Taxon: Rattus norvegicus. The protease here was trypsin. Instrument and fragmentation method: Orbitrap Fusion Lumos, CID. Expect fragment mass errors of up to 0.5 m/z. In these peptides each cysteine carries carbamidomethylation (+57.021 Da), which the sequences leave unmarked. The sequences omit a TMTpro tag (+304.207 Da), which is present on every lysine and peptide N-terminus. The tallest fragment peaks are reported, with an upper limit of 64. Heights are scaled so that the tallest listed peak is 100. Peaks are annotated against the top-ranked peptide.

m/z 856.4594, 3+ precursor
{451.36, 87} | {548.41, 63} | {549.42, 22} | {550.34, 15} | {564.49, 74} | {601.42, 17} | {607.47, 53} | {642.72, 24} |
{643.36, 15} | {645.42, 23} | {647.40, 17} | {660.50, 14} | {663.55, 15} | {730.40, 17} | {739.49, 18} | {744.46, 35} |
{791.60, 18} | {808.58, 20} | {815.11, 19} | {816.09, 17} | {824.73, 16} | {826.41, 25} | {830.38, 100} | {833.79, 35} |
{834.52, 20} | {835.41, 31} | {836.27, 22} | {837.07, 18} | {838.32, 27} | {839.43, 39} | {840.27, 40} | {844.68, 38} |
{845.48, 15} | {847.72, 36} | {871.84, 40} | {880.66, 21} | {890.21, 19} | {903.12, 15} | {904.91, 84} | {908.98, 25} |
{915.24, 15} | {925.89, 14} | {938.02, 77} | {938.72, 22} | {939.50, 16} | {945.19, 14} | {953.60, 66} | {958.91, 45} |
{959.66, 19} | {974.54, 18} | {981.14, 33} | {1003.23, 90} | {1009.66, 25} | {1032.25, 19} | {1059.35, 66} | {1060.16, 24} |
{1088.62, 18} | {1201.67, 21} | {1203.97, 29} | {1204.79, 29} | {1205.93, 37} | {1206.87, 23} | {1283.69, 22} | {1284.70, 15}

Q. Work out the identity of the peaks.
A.
451.36 → y1
607.47 → y3
642.72 → b10++ or y8++
739.49 → b4
744.46 → y4
808.58 → b5-H2O
815.11 → y12++
826.41 → b5
847.72 → b13++
871.84 → y13++
915.24 → y14++
974.54 → y6
981.14 → b15++
1009.66 → b16++
1032.25 → y16++
1059.35 → b17++
1088.62 → y17++
1283.69 → b10

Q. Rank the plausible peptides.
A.
1. SLYASLGTADFYTEHGVK - 99%